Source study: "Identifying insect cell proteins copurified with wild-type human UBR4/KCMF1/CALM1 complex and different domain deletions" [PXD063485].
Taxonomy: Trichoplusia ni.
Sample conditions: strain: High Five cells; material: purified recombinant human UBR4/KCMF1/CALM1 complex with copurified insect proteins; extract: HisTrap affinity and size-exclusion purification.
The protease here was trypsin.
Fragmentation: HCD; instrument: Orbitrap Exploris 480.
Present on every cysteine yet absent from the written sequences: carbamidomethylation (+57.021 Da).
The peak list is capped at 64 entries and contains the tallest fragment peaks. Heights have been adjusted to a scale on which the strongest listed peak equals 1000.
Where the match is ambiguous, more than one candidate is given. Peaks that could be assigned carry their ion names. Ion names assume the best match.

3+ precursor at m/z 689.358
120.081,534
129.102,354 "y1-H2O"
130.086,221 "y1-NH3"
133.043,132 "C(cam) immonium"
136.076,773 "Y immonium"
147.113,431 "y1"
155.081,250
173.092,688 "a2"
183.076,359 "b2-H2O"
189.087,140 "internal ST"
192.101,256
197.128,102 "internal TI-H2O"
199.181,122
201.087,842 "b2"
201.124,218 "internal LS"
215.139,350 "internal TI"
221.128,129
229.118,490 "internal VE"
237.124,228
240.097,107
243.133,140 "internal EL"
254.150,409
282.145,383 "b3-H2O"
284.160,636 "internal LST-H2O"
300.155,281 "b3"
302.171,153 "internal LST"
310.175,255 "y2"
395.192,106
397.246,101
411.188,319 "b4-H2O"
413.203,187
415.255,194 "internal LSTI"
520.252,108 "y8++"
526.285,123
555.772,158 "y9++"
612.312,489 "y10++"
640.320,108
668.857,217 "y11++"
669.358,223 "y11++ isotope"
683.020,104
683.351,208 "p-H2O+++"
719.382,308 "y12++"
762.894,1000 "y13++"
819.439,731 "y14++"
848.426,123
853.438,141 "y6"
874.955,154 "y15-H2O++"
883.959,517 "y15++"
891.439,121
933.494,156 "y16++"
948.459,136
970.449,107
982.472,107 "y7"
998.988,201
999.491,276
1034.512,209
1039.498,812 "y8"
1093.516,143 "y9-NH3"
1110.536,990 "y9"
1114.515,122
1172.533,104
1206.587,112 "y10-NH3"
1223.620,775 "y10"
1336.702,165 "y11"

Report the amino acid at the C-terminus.
Lysine, i.e. K.

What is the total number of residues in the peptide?
A total of 18 residues.

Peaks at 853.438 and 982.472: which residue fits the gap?
The residue matching the gap of 129.034 is glutamate (E), residue mass 129.043.

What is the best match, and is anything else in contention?
EAVELSTIIAGENRCLYK
Conf.: 99%